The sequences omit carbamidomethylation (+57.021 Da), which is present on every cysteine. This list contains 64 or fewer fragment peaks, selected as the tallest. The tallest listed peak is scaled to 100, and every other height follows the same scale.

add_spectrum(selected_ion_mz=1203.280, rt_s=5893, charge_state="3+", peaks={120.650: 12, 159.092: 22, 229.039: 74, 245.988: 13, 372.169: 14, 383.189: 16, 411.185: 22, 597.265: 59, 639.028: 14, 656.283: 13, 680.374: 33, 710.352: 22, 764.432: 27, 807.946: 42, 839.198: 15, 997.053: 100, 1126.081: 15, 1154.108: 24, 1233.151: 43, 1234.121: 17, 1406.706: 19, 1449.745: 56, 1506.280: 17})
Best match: [-17.0265]-QDALWISTSSAGTGGAEPPALSPAPASPARPVSPAPGR - 0.60
Fragment annotation: y14++ = 680.374, y16++ = 764.432, y17++ = 807.946, y21++ = 997.053, y25++ = 1154.108, y27++ = 1233.151, y32++ = 1449.745, y33++ = 1506.280, b4 = 411.185, b5 = 597.265, b6 = 710.352, a4 = 383.189, immonium W = 159.092

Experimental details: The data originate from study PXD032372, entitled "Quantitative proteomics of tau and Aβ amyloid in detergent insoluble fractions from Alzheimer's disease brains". The material is from Homo sapiens. Experimental condition: material: frontal cortex; clinical group: Alzheimer's disease. The peptides come from proteins digested with trypsin. For these measurements the instrument was Orbitrap Eclipse and fragmentation was done by HCD.